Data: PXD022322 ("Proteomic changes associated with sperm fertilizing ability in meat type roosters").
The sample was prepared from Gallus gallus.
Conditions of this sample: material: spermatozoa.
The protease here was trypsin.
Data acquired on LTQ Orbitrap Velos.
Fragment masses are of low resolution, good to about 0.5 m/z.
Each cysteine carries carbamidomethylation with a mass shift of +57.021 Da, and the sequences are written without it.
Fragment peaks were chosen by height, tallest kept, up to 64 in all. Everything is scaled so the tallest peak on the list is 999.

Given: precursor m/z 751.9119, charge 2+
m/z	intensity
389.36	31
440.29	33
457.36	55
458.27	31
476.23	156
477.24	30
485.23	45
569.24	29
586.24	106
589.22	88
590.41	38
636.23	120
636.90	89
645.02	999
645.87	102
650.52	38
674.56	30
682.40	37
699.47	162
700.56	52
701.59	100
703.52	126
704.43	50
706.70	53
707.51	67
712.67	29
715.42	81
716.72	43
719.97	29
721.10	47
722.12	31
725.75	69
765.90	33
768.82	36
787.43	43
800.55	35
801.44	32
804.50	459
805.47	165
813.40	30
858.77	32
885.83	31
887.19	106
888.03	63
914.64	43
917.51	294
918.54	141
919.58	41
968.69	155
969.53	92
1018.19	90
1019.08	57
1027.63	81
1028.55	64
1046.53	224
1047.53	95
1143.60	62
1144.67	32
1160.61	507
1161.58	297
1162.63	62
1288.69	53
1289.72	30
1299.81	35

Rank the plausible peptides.
TLKNEITNLSNAGK
Match confidence: 99%
Close rivals: none in contention

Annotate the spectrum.
389.36	y4
440.29	b4-NH3
457.36	b4
476.23	y5
477.24	y5 iso1
569.24	b5-NH3
586.24	b5
589.22	y6
590.41	y6 iso1
645.02	y12 2+
682.40	b6-NH3
699.47	b6
700.56	b6 iso1
701.59	y13 2+
703.52	y7
704.43	y7 iso1
787.43	y8-NH3
800.55	b7
804.50	y8
805.47	y8 iso1
914.64	b8
917.51	y9
918.54	y9 iso1
1027.63	b9
1046.53	y10
1047.53	y10 iso1
1143.60	y11-NH3
1144.67	y11-NH3 iso1
1160.61	y11
1161.58	y11 iso1
1288.69	y12
1289.72	y12 iso1
1299.81	b12

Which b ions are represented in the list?
b4, b5, b6, b7, b8, b9 and b12.

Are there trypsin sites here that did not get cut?
1, namely after K3.

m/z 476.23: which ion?
Peak m/z 476.23 -> y5: the last 5 residues (SNAGK), charge 1+.

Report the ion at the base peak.
The peak at m/z 645.02 is assigned to y12 2+, which represents the last 12 residues (KNEITNLSNAGK), charge 2+.